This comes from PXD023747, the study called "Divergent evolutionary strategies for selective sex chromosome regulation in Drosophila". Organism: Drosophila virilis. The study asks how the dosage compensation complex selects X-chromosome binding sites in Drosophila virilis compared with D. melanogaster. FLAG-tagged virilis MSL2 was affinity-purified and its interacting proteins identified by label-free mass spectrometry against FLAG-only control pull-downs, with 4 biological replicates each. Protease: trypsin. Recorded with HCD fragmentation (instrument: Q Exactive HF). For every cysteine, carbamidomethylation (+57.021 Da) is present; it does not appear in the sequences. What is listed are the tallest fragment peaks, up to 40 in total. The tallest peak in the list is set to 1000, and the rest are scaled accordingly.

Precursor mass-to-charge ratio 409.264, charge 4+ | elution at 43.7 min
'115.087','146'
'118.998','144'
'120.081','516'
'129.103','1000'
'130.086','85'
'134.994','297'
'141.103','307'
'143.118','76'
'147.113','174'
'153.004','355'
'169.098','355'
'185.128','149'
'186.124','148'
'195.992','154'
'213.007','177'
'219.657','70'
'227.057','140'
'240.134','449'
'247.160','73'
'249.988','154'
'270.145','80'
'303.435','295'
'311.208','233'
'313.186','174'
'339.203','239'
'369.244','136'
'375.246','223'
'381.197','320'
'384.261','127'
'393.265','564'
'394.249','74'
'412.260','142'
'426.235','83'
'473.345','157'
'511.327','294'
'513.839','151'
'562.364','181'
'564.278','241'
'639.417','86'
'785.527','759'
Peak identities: y1 = 147.113, y4 = 473.345, y7 = 785.527, y7²⁺ = 393.265, y10²⁺ = 513.839, y11²⁺ = 562.364, y11³⁺ = 375.246, b5 = 511.327, y1-H2O = 129.103, y1-NH3 = 130.086, y7-H2O²⁺ = 384.261, b5-H2O²⁺ = 247.160, int(PAA) = 240.134, int(PAT) = 270.145, int(PSK) = 313.186, int(PAAV) = 339.203, int(VPSK) = 412.260, int(PSKVVK) = 639.417
Matches:
  LKPATPAAVPSKVVKK, 90%
Matched intensity: 52%
Backbone bonds with an ion: 5 of 15
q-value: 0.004
Protein's organism: Drosophila virilis
Residues the ladder does not order: L1-T5, A7-V9, P10-K12, V13-K15